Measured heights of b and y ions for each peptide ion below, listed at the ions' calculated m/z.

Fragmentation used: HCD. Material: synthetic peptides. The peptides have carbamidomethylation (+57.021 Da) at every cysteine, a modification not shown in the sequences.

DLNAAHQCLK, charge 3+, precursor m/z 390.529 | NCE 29
mz 147.113 intens 74 "y_1+"; mz 229.118 intens 22 "b_2+";
mz 260.197 intens 17 "y_2+"; mz 343.176 intens 100 "y_5++";
mz 378.695 intens 70 "y_6++"; mz 414.213 intens 52 "y_7++";
mz 420.228 intens 48 "y_3+"; mz 471.235 intens 70 "y_8++";
mz 548.286 intens 57 "y_4+"; mz 685.345 intens 91 "y_5+";
mz 756.382 intens 61 "y_6+"; mz 827.419 intens 13 "y_7+"

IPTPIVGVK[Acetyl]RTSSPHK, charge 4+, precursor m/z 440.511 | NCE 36
mz 147.113 intens 29 "y_1+"; mz 211.144 intens 43 "b_2+";
mz 278.148 intens 16 "y_5++"; mz 284.172 intens 14 "y_2+";
mz 312.192 intens 34 "b_3+"; mz 381.224 intens 13 "y_3+";
mz 406.722 intens 3 "y_7++"; mz 409.245 intens 36 "b_4+";
mz 468.257 intens 3 "y_4+"; mz 491.775 intens 14 "y_8++";
mz 522.329 intens 51 "b_5+"; mz 541.309 intens 11 "y_9++";
mz 569.820 intens 100 "y_10++"; mz 619.354 intens 28 "y_11++";
mz 656.336 intens 4 "y_6+"; mz 675.896 intens 8 "y_12++";
mz 724.423 intens 16 "y_13++"; mz 1138.633 intens 5 "y_10+";
mz 1237.701 intens 4 "y_11+"

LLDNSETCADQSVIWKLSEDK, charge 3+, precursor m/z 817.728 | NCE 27
mz 147.113 intens 14 "y_1+"; mz 227.175 intens 33 "b_2+";
mz 262.140 intens 14 "y_2+"; mz 342.202 intens 14 "b_3+";
mz 391.182 intens 6 "y_3+"; mz 456.245 intens 6 "b_4+";
mz 478.214 intens 17 "y_4+"; mz 509.782 intens 3 "y_8++";
mz 543.277 intens 6 "b_5+"; mz 591.298 intens 19 "y_5+";
mz 666.862 intens 6 "y_11++"; mz 719.393 intens 17 "y_6+";
mz 724.375 intens 11 "y_12++"; mz 759.894 intens 8 "y_13++";
mz 773.368 intens 3 "b_7+"; mz 839.909 intens 22 "y_14++";
mz 890.433 intens 53 "y_15++"; mz 905.473 intens 31 "y_7+";
mz 954.954 intens 33 "y_16++"; mz 1018.557 intens 28 "y_8+";
mz 1055.491 intens 28 "y_18++"; mz 1113.005 intens 100 "y_19++";
mz 1117.625 intens 17 "y_9+"; mz 1169.547 intens 14 "y_20++";
mz 1332.716 intens 14 "y_11+"; mz 1447.743 intens 8 "y_12+";
mz 1518.780 intens 6 "y_13+"; mz 1678.811 intens 3 "y_14+"

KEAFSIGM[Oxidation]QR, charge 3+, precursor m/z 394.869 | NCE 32
mz 175.119 intens 99 "y_1+"; mz 225.610 intens 3 "y_3++";
mz 254.121 intens 3 "y_4++"; mz 258.145 intens 22 "b_2+";
mz 282.145 intens 2 "b_5++"; mz 303.178 intens 15 "y_2+";
mz 310.663 intens 21 "y_5++"; mz 329.182 intens 7 "b_3+";
mz 354.179 intens 28 "y_6++"; mz 427.713 intens 25 "y_7++";
mz 450.213 intens 8 "y_3+"; mz 463.232 intens 100 "y_8++";
mz 476.250 intens 10 "b_4+"; mz 507.234 intens 74 "y_4+";
mz 527.753 intens 13 "y_9++"; mz 563.282 intens 23 "b_5+";
mz 620.318 intens 6 "y_5+"; mz 707.350 intens 2 "y_6+"

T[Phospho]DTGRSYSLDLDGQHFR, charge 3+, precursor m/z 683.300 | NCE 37
mz 175.119 intens 24 "y_1+"; mz 230.127 intens 13 "y_3++";
mz 294.156 intens 2 "y_4++"; mz 322.187 intens 31 "y_2+";
mz 322.667 intens 24 "y_5++"; mz 380.180 intens 11 "y_6++";
mz 436.722 intens 12 "y_7++"; mz 459.246 intens 36 "y_3+";
mz 494.236 intens 5 "y_8++"; mz 587.305 intens 14 "y_4+";
mz 644.326 intens 100 "y_5+"; mz 759.353 intens 92 "y_6+";
mz 825.903 intens 6 "y_14++"; mz 872.437 intens 37 "y_7+";
mz 876.427 intens 11 "y_15++"; mz 933.940 intens 9 "y_16++";
mz 987.464 intens 43 "y_8+"; mz 1100.548 intens 7 "y_9+";
mz 1187.580 intens 3 "y_10+"

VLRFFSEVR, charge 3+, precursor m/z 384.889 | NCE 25
mz 175.119 intens 4 "y_1+"; mz 213.160 intens 2 "b_2+";
mz 245.635 intens 1 "y_4++"; mz 274.187 intens 19 "y_2+";
mz 369.261 intens 3 "b_3+"; mz 403.230 intens 8 "y_3+";
mz 470.754 intens 31 "y_7++"; mz 490.262 intens 20 "y_4+";
mz 516.329 intens 3 "b_4+"; mz 527.296 intens 100 "y_8++";
mz 637.330 intens 2 "y_5+"; mz 663.398 intens 3 "b_5+";
mz 784.399 intens 2 "y_6+"

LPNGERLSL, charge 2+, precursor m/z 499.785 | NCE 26
mz 132.102 intens 1 "y_1+"; mz 211.144 intens 7 "b_2+";
mz 219.134 intens 2 "y_2+"; mz 325.187 intens 1 "b_3+";
mz 394.717 intens 2 "y_7++"; mz 434.238 intens 6 "b_8++";
mz 443.243 intens 100 "y_8++"; mz 488.319 intens 1 "y_4+";
mz 617.362 intens 1 "y_5+"; mz 674.383 intens 9 "y_6+";
mz 788.426 intens 24 "y_7+"; mz 885.479 intens 12 "y_8+"

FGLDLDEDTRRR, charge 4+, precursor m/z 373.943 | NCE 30
mz 175.119 intens 69 "y_1+"; mz 196.794 intens 9 "y_4+++";
mz 205.097 intens 14 "b_2+"; mz 235.137 intens 2 "y_5+++";
mz 244.164 intens 2 "y_3++"; mz 278.151 intens 9 "y_6+++";
mz 294.688 intens 63 "y_4++"; mz 316.493 intens 5 "y_7+++";
mz 318.181 intens 2 "b_3+"; mz 331.220 intens 2 "y_2+";
mz 352.202 intens 21 "y_5++"; mz 354.188 intens 17 "y_8+++";
mz 392.530 intens 11 "y_9+++"; mz 416.723 intens 65 "y_6++";
mz 433.208 intens 6 "b_4+"; mz 474.236 intens 100 "y_7++";
mz 530.778 intens 72 "y_8++"; mz 588.292 intens 29 "y_9++"